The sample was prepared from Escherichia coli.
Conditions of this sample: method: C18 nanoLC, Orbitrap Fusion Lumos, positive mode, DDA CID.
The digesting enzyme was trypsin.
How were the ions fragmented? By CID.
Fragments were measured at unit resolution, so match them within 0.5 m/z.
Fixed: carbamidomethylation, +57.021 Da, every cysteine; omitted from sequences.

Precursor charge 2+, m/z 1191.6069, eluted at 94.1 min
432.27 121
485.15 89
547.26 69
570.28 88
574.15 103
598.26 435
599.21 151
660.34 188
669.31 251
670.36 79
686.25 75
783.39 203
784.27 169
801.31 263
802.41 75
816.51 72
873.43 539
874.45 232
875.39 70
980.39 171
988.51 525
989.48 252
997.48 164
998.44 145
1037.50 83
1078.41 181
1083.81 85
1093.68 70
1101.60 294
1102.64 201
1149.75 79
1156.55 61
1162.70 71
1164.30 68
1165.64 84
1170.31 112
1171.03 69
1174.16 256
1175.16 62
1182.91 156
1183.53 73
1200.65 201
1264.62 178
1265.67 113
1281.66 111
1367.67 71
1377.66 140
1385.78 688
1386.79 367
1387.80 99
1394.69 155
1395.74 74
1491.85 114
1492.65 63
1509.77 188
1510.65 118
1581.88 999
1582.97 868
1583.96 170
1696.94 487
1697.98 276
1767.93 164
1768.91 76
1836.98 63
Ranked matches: {"QVCNLADPVGQVIDGGVLDSGLR": 0.99}
Calculated mass: 2381.2009 Da | Explained intensity: 81% | From protein: Gamma-glutamyl phosphate reductase (proA, Q8X7N4) | Location: 82-104 | Order taken from the database: Q1-L5, P8-V9, G10-Q11, G16-V17, S20-R23
Fragment matches:
* 432.27 = y(4)
* 547.26 = y(5)
* 660.34 = y(6)
* 816.51 = y(8)
* 873.43 = y(9)
* 988.51 = y(10)
* 1101.60 = y(11)
* 1200.65 = y(12)
* 1385.78 = y(14)
* 1581.88 = y(16)
* 1696.94 = y(17)
* 1767.93 = y(18)
* 686.25 = b(6)
* 801.31 = b(7)
* 997.48 = b(9)
* 1281.66 = b(12)
* 1394.69 = b(13)
* 1509.77 = b(14)
* 1367.67 = y(14)-H2O
* 485.15 = b(4)-NH3
* 598.26 = b(5)-NH3
* 669.31 = b(6)-NH3
* 783.39 = b(7)-H2O
* 980.39 = b(9)-NH3
* 1037.50 = b(10)-NH3
* 1264.62 = b(12)-NH3
* 1377.66 = b(13)-NH3
* 1182.91 = p-H2O++
* 599.21 = b(5)-NH3 13C
* 670.36 = b(6)-NH3 13C
* 802.41 = b(7) 13C
* 874.45 = y(9) 13C
* 989.48 = y(10) 13C
* 1102.64 = y(11) 13C
* 1265.67 = b(12)-NH3 13C
* 1386.79 = y(14) 13C
* 1395.74 = b(13) 13C
* 1510.65 = b(14) 13C
* 1582.97 = y(16) 13C
* 1697.98 = y(17) 13C
* 1768.91 = y(18) 13C